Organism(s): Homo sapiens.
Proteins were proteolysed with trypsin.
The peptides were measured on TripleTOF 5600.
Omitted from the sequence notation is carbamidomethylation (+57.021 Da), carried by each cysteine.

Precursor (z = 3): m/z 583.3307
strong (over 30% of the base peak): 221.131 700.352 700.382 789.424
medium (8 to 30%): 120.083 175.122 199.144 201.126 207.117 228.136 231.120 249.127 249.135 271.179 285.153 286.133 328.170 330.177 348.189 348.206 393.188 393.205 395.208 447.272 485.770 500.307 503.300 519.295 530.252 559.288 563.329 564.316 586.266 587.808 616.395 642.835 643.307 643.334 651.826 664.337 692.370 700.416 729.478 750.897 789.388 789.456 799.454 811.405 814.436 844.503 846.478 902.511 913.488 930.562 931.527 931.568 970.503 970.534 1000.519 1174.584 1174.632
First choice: FTVVVATQLPESTSLR
Confidence: 90%
PTMs: none; Monoisotopic mass: 1746.9516 Da; Intensity explained: 36%; Bonds covered: 8 of 15; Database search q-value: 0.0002; Protein match: NEDD8-activating enzyme E1 regulatory subunit (NAE1, Q13564); Position in protein: 123-138; Taxon: Homo sapiens; Observed mass: 1746.970 Da; Order not shown by the fragments: F1-T2, V5-Q8, S12-L15
Peak annotations:
immonium F 120.083
y1 175.122
a2 221.131
b2-H2O 231.120
b2 249.127
y2-NH3 271.179
b3 348.189
y7++ 395.208
b4 447.272
y5 563.329
y6 692.370
b7-H2O 700.416
y7 789.424
b8 846.478
y8 902.511